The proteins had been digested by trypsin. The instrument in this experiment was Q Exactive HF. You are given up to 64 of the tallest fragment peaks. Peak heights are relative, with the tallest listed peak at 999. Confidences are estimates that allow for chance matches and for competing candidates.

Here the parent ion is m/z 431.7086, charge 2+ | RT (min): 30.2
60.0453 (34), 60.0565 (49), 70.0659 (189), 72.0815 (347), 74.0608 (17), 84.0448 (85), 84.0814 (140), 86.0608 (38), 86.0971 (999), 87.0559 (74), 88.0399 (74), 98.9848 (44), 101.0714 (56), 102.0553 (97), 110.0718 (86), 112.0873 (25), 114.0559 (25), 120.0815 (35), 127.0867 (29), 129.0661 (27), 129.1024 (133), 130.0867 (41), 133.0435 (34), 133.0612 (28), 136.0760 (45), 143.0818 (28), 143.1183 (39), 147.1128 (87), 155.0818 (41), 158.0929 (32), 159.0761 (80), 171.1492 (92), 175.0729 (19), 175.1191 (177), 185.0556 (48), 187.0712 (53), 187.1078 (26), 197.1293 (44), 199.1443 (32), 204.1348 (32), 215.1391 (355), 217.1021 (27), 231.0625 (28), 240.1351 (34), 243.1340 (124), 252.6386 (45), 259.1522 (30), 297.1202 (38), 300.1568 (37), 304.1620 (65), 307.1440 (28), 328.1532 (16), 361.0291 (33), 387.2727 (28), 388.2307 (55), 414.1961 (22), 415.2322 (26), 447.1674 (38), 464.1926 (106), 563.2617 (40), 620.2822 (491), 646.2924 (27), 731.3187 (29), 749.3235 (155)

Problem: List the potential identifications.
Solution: LEGVC(cam)ER, 0.99

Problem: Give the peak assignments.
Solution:
| m/z | ion |
|---|---|
| 72.0815 | imm V |
| 84.0448 | imm E-H2O |
| 86.0971 | imm L/I |
| 102.0553 | imm E |
| 112.0873 | imm R-NH3 |
| 133.0435 | imm C(cam) |
| 158.0929 | y1-NH3 |
| 159.0761 | EG-CO internal |
| 175.1191 | y1 |
| 187.0712 | EG internal |
| 215.1391 | a2 |
| 243.1340 | b2 |
| 300.1568 | b3 |
| 304.1620 | y2 |
| 447.1674 | y3-NH3 |
| 464.1926 | y3 |
| 563.2617 | y4 |
| 620.2822 | y5 |
| 731.3187 | y6-H2O |
| 749.3235 | y6 |

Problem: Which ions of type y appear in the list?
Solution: y1, y2, y3, y4, y5 and y6.